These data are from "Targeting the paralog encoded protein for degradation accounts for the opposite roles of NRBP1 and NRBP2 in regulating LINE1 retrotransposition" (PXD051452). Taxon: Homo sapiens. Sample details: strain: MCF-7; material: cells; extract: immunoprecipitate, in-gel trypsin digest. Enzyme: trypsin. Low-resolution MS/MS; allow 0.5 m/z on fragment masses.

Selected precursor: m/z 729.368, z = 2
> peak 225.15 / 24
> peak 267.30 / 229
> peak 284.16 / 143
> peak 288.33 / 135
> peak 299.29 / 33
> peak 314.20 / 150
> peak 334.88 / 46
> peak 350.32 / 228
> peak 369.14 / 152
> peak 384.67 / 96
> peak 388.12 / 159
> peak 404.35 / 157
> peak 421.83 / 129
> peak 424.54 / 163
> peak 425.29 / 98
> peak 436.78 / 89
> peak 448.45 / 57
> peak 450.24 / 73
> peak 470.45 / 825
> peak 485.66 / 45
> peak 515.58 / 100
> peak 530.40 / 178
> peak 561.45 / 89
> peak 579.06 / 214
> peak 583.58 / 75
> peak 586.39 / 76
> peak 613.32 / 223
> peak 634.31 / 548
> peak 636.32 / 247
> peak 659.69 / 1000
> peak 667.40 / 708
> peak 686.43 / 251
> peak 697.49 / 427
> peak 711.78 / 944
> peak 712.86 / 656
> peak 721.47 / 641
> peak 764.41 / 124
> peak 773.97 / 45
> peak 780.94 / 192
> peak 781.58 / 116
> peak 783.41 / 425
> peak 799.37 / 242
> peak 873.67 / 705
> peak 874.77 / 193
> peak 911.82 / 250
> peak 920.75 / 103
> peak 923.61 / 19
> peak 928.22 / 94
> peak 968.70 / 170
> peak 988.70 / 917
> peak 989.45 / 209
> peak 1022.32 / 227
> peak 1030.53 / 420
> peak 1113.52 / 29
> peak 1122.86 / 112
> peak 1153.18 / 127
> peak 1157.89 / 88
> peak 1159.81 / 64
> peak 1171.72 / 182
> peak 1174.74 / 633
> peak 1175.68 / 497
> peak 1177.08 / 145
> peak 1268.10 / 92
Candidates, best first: {"[+26.0157]-EQWDTIEELIR": "80%"}
Measured neutral mass: 1456.721 Da
Marked peaks:
  267.30 b2-17
  284.16 b2
  288.33 y2
  470.45 b3
  530.40 y4
  579.06 y9-18(2+)
  659.69 y5
  686.43 b5
  781.58 b6-18
  799.37 b6
  873.67 y7
  874.77 y7 isotope
  988.70 y8
  1174.74 y9
  1175.68 y9 isotope